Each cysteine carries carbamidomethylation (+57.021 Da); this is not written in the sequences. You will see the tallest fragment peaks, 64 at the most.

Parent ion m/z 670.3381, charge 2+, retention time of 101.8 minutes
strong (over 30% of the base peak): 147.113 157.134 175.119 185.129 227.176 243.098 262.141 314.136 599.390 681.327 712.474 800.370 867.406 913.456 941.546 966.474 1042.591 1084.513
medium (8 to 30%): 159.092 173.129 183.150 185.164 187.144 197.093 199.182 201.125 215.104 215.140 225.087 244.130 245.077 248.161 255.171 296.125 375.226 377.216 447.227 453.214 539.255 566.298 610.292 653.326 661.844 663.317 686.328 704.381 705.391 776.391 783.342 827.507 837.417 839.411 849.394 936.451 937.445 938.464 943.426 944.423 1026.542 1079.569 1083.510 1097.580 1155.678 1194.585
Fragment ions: 175.119 y1+ +R | 539.255 y4+ +YSN | 686.328 y5+ +F | 800.370 y6+ +N | 913.456 y7+ +L | 1026.542 y8+ +L | 1097.580 y9+ +A | 243.098 b2+ +[Acetyl]-EA | 314.136 b3+ +A | 783.342 y6-NH3+ | 1079.569 y9-H2O+ | 225.087 b2-H2O+ | 296.125 b3-H2O+ | 215.104 a2+
Proposed peptide: [Acetyl]-EAALLNFYSNR
Assignment confidence: favoured
Alternatives: none in contention
Measured neutral mass: 1338.662 Da

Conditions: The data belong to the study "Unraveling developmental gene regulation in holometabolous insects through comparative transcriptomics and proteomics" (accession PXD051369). In terms of species, the sample is from Bombyx mori. Experimental condition: material: whole animal; time: pupa, day 3 post-pupation; stage: pupa. The digest was prepared with trypsin. Instrument: Orbitrap Exploris 480; fragmentation: HCD.